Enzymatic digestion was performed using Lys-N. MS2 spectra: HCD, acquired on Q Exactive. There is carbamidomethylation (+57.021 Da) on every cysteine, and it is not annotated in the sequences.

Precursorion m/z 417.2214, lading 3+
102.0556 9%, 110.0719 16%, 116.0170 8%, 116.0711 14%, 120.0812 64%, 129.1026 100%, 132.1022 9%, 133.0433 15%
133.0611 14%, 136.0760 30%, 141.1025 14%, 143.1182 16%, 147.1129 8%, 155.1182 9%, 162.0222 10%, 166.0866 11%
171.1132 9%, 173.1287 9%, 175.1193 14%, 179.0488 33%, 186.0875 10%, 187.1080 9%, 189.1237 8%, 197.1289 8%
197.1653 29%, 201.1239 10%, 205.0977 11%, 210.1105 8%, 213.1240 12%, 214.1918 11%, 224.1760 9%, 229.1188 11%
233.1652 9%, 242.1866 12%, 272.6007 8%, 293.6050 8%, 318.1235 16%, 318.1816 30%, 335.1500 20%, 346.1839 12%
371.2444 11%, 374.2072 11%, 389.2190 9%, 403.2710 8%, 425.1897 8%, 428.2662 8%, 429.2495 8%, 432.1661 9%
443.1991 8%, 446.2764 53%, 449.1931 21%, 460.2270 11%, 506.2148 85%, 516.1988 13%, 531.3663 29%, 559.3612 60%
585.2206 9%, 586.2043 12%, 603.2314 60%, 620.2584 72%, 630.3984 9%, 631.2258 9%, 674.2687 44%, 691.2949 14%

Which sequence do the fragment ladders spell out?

The neutral mass is 1248.642 Da for the 3+ precursor at m/z 417.2214.

Take water plus a proton (19.018) as the start and read the y series from the C-terminus:
y1 179.0488: +160.0310 = C(+57.02)
y2 335.1500: +156.1012 = R
y3 449.1931: +114.0431 = N
y4 506.2148: +57.0217 = G
y5 620.2584: +114.0436 = N
y6 691.2949: +71.0365 = A
Whole peptide (MH+) minus the last y ion: 558.35 = a gap of unknown composition

Starting from a proton (1.007), the b series reads from the N-terminus:
b2 242.1866: +241.1793 = tentatively K + L/I, order unknown
b4 446.2764: +204.0898 = tentatively F + G, order unknown
b5 559.3612: +113.0848 = L/I
b6 630.3984: +71.0372 = A

So far the sequence reads (241.1793 Da)(204.0898 Da)LANGNRC, with masses in place of the unread parts. L is written for L/I.

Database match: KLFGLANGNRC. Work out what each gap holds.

The gap of 241.1793 is KL, calculated 241.179.
The gap of 204.0898 is FG, calculated 204.090.
Whole peptide: calculated 1248.640 Da, measured 1248.642.

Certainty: 99%
Peak identities: 120.0812 (immonium F), 133.0433 (immonium C(cam)), 143.1182 (internal GL-CO), 171.1132 (internal GL), 179.0488 (y1), 186.0875 (internal AN), 205.0977 (internal FG), 214.1918 (a2), 224.1760 (b2-H2O), 242.1866 (b2), 318.1235 (y2-NH3), 318.1816 (internal LFG), 335.1500 (y2), 371.2444 (b3-H2O), 389.2190 (internal FGLA), 428.2662 (b4-H2O), 429.2495 (b4-NH3), 432.1661 (y3-NH3), 446.2764 (b4), 449.1931 (y3), 506.2148 (y4), 531.3663 (a5), 559.3612 (b5), 603.2314 (y5-NH3), 620.2584 (y5), 630.3984 (b6), 674.2687 (y6-NH3), 691.2949 (y6)